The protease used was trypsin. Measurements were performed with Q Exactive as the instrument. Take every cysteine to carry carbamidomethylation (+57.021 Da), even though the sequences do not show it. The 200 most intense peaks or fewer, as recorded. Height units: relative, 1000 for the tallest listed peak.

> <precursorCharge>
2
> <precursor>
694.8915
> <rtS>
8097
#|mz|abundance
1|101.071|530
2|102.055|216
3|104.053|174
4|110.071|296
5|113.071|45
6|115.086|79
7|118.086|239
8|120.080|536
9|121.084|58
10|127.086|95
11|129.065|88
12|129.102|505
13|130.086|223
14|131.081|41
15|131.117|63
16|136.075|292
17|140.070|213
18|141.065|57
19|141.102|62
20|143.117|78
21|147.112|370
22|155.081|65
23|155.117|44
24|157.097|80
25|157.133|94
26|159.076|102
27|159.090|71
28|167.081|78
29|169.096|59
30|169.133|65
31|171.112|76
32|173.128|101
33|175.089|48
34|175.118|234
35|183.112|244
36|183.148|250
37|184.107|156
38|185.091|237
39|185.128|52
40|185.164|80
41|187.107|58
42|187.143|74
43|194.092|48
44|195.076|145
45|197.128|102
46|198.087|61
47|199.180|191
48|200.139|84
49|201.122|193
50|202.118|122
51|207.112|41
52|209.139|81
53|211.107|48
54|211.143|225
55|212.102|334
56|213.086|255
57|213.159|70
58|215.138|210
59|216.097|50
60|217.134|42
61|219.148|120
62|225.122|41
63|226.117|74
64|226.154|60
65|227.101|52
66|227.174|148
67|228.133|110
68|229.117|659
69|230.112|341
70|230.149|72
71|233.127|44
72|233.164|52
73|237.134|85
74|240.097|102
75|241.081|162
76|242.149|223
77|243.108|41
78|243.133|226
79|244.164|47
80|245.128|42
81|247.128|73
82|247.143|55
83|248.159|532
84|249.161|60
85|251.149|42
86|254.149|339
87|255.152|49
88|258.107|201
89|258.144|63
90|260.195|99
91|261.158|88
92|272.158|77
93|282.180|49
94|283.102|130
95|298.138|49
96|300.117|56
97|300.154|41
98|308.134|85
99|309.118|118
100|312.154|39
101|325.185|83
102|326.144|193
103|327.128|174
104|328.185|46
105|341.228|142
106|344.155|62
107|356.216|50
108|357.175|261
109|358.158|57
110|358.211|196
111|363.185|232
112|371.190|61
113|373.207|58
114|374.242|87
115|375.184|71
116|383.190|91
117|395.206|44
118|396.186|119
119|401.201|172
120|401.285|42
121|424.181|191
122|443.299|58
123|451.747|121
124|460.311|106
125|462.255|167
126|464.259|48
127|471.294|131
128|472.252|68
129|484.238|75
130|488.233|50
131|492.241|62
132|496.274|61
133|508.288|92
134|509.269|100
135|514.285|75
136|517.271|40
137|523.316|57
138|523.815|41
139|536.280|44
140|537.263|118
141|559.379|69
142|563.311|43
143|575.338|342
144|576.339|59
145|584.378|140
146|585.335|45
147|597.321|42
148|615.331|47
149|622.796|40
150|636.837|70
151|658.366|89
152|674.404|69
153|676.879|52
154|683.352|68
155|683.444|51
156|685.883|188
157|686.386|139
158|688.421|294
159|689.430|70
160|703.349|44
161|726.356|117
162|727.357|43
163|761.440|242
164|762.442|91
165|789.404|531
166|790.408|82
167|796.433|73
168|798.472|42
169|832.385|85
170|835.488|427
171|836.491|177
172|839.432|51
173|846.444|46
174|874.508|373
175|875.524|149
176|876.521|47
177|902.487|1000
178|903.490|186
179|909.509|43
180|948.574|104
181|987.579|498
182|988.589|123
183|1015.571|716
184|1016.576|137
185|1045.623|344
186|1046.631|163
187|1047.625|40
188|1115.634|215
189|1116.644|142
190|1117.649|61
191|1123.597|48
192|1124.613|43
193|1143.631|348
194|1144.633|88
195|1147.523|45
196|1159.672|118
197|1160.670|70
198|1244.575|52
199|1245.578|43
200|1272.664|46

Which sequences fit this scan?
QTNPLFILVDTK - 99%

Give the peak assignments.
a1 101.071, imm(F) 120.080, imm(F) iso1 121.084, y1-H2O 129.102, y1-NH3 130.086, y1 147.112, a2 202.118, b2-H2O 212.102, b2-NH3 213.086, b2 230.112, y2-H2O 230.149, y2 248.159, y2 iso1 249.161, internal-NPL 325.185, b3-H2O 326.144, b3-NH3 327.128, internal-LVD 328.185, b3 344.155, internal-PLF 358.211, y3 363.185, internal-LFI 374.242, b4-NH3 424.181, y4 462.255, internal-PLFI 471.294, internal-NPLF 472.252, y9(2+) 523.316, y9(2+) iso1 523.815, b5-H2O 536.280, b5-NH3 537.263, y5 575.338, y5 iso1 576.339, internal-PLFIL 584.378, b6-H2O 683.352, internal-PLFILV 683.444, prec-H2O(2+) 685.883, prec-H2O(2+) iso1 686.386, y6 688.421, y6 iso1 689.430, b7-H2O 796.433, y7 835.488, y7 iso1 836.491, b8-H2O 909.509, y8 948.574, y9 1045.623, y9 iso1 1046.631, y10 1159.672, y10 iso1 1160.670
Likely interfering peptide: GTIEILSDVSLIK (2+, m/z 694.41): b2 159.076, y2 260.195, b3 272.158, b4 401.201, y4 460.311, b5 514.285, y5 559.379, y6 674.404, y7 761.440, y10 1116.644